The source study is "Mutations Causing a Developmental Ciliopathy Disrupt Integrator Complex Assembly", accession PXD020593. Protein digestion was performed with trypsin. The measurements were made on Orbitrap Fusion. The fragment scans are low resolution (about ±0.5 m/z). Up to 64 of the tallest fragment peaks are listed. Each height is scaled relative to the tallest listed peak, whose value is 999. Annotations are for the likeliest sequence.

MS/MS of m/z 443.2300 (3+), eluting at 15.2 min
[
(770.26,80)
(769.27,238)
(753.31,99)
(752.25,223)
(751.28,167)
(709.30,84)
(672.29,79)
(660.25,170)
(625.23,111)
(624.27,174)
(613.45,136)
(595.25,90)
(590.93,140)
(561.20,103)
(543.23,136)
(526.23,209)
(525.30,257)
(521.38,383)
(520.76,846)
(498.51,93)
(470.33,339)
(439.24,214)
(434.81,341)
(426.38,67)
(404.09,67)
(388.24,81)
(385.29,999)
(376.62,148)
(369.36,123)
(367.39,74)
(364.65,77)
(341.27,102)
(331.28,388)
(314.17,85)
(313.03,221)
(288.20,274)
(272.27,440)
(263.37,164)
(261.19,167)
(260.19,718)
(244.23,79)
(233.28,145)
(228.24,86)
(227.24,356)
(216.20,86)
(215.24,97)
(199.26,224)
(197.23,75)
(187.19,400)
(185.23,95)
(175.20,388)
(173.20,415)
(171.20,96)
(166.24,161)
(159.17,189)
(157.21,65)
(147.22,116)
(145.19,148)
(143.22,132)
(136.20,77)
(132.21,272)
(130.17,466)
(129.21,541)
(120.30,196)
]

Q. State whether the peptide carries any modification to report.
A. Nope.

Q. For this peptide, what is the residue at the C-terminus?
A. Arginine (R).

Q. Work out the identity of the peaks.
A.
175.20,y1+
331.28,y2+
543.23,y4+
272.27,y4++
672.29,y5+
769.27,y6+
385.29,y6++
434.81,y7++
470.33,y8++
520.76,y9++
288.20,b2+
157.21,y1-H2O+
525.30,y4-H2O+
260.19,a2+
159.17,imm. W
770.26,y6+ isotope

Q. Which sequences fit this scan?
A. {"TWTAVPEPDRR": "99%"}

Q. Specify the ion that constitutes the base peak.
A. The ion observed at m/z 385.29 is y6++. It represents the last 6 residues (PEPDRR), charge 2+.